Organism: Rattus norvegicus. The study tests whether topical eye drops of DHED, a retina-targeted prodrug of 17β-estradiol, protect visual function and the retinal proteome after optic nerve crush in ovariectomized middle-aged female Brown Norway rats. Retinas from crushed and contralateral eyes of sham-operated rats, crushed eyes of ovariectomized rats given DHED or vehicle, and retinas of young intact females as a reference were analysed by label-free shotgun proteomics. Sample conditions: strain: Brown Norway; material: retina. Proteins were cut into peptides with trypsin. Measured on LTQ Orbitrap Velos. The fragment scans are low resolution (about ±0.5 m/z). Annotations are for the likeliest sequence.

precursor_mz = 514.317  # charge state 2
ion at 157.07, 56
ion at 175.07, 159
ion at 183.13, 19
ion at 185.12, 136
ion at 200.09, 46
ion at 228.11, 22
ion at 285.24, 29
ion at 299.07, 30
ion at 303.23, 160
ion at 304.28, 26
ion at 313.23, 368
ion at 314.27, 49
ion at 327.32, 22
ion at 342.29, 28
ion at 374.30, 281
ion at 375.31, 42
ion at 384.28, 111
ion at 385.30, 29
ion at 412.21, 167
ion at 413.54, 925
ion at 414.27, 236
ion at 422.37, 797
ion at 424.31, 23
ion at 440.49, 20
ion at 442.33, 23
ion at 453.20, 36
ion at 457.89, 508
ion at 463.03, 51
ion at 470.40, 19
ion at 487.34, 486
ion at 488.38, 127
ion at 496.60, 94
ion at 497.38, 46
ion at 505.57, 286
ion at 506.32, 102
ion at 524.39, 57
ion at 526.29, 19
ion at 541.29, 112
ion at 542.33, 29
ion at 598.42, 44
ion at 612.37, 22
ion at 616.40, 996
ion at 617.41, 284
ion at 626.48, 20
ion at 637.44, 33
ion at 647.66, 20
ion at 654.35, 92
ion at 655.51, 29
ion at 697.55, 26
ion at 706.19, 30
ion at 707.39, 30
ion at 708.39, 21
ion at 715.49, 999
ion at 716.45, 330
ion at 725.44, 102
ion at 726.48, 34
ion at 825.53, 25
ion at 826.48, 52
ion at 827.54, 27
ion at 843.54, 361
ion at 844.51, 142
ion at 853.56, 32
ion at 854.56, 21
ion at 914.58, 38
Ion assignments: 175.07 (y1); 185.12 (b2); 303.23 (y2); 313.23 (b3); 374.30 (y3); 375.31 (y3 isotope); 384.28 (a4); 412.21 (b4); 422.37 (y7^2+); 457.89 (y8^2+); 487.34 (y4); 488.38 (y4 isotope); 505.57 (precursor-18^2+); 524.39 (b5-17); 541.29 (b5); 542.33 (b5 isotope); 598.42 (y5-18); 616.40 (y5); 617.41 (y5 isotope); 637.44 (b6-17); 654.35 (b6); 655.51 (b6 isotope); 707.39 (b7-18); 715.49 (y6); 716.45 (y6 isotope); 725.44 (b7); 726.48 (b7 isotope); 826.48 (y7-17); 827.54 (y7-17 isotope); 843.54 (y7); 844.51 (y7 isotope); 853.56 (b8); 854.56 (b8 isotope); 914.58 (y8)
Top candidate: LAQVELAKR
Assignment confidence: 0.99
Mods: none
Formula: C45H82N14O13
Intensity explained: 78%
Cleavages seen: 8 of 8
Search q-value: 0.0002
Protein match: Grifin (Grifin, O88644)
Location: 127-135
Taxon: Rattus norvegicus
Stretches of unproven order: none